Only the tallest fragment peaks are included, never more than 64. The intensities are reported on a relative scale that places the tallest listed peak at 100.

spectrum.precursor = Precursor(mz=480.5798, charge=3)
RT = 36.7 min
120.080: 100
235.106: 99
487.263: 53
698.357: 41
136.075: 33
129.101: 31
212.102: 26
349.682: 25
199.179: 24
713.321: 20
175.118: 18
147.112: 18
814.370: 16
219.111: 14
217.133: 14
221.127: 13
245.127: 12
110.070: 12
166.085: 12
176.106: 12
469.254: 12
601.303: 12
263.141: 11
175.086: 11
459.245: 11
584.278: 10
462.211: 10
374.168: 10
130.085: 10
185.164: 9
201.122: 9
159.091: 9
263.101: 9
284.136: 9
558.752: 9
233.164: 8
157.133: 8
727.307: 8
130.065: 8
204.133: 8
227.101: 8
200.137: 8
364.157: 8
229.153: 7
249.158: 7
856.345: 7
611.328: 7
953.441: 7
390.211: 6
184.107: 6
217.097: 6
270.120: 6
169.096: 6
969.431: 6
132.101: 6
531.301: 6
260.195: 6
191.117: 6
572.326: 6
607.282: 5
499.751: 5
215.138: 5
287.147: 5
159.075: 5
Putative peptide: LIPFLEHDDANR
Posterior probability: 90%
Error: -2.0 ppm
Matched intensity: 21%
Bond coverage: 6 of 11
Termini: one end was not made by the enzyme
Stretches of unproven order: H7-N11
Fragment ions: immonium H at 110.070, immonium F at 120.080, y1 at 175.118, a2 at 199.179, y6^2 at 364.157, y9^2 at 558.752, y10^2 at 607.282, y6 at 727.307, y7 at 856.345, y8 at 969.431

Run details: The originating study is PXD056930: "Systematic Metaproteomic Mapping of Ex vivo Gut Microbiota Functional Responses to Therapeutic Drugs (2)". Recorded for this sample: organism: human gut metagenome; material: feces (ex vivo cultured gut microbiota). Protease used: trypsin. The fragmentation method was HCD, and the measurements were made on Orbitrap Exploris 480.